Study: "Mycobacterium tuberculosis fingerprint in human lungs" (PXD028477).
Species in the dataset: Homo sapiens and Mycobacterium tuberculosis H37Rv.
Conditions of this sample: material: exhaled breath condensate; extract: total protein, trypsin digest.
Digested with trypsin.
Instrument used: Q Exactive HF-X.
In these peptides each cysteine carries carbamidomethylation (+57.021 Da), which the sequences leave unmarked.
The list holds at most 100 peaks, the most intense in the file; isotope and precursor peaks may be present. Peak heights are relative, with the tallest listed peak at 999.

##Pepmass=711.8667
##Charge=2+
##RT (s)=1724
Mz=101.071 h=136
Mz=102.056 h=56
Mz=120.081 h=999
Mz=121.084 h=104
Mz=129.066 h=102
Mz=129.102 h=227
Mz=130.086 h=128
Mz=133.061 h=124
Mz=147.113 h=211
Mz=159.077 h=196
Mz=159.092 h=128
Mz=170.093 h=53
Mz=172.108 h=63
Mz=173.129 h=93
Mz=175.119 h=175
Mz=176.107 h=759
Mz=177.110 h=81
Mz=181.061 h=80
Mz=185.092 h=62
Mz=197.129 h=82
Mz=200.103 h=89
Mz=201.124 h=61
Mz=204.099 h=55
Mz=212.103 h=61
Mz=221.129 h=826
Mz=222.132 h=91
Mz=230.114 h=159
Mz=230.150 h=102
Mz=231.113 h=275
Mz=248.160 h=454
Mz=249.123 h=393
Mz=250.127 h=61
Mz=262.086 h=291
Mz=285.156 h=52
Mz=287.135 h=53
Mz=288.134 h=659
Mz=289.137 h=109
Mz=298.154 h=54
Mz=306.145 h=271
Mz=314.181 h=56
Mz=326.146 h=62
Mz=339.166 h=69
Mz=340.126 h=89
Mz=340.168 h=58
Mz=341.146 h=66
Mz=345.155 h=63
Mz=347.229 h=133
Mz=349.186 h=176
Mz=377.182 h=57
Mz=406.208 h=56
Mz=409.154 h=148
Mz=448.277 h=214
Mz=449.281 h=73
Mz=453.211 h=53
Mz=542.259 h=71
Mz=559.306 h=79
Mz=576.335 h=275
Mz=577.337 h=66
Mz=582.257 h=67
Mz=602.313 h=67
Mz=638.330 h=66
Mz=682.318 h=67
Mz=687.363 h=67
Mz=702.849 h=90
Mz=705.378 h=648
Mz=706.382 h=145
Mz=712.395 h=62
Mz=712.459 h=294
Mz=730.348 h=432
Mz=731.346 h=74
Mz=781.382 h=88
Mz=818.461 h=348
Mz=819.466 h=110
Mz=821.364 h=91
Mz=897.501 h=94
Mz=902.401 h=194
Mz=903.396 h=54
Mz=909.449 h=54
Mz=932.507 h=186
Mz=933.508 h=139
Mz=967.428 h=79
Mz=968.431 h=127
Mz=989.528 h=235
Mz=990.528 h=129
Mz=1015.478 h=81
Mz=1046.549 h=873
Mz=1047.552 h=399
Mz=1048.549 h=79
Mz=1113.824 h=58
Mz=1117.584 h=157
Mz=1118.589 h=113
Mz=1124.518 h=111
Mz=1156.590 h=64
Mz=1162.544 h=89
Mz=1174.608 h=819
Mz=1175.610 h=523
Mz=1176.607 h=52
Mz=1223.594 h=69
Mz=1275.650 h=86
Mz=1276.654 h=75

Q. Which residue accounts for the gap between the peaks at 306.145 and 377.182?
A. Difference 71.037, in line with alanine (A) (residue mass 71.037).

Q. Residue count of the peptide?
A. Number of residues: 14.

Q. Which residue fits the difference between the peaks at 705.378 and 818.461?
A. It works out to 113.083, which fits leucine or isoleucine (L/I) (residue mass 113.084).

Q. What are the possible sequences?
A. {"FTGAGGNLEQTVTK": "99%"}

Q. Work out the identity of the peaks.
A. 147.113: y1; 248.160: y2; 347.229: y3; 448.277: y4; 576.335: y5; 705.378: y6; 818.461: y7; 932.507: y8; 989.528: y9; 1046.549: y10; 1117.584: y11; 1174.608: y12; 1275.650: y13; 638.330: y13++; 249.123: b2; 306.145: b3; 377.182: b4; 129.102: y1-H2O; 130.086: y1-NH3; 230.150: y2-H2O; 687.363: y6-H2O; 1156.590: y12-H2O; 231.113: b2-H2O; 288.134: b3-H2O; 221.129: a2; 349.186: a4; 129.066: internal-GA; 159.077: internal-TG; 173.129: internal-TV-CO; 201.124: internal-TV; 212.103: internal-QT-H2O; 230.114: internal-QT; 285.156: internal-GNL; 287.135: internal-TGAG; 101.071: immonium Q; 102.056: immonium E; 120.081: immonium F; 121.084: immonium F isotope; 222.132: a2 isotope; 250.127: b2 isotope; 289.137: b3-H2O isotope; 449.281: y4 isotope; 577.337: y5 isotope; 706.382: y6 isotope; 819.466: y7 isotope; 933.508: y8 isotope; 990.528: y9 isotope; 1047.552: y10 isotope; 1048.549: y10 2nd isotope; 1118.589: y11 isotope; 1175.610: y12 isotope; 1176.607: y12 2nd isotope; 1276.654: y13 isotope

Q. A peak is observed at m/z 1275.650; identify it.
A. The ion y13 gives the peak at m/z 1275.650; it corresponds to the last 13 residues (TGAGGNLEQTVTK), charge 1+.